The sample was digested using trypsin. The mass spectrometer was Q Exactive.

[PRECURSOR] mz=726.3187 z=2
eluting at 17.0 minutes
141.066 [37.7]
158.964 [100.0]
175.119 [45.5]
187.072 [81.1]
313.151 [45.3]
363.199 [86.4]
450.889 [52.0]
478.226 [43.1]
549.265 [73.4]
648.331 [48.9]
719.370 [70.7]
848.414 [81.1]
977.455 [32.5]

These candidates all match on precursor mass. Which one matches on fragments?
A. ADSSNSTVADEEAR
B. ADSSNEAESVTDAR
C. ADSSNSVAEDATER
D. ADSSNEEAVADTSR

D

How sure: 99%
Marked peaks:
y3 363.199
b2 187.072
y8 848.414
y5 549.265
y7 719.370
y6 648.331
y1 175.119
y4 478.226
y9 977.455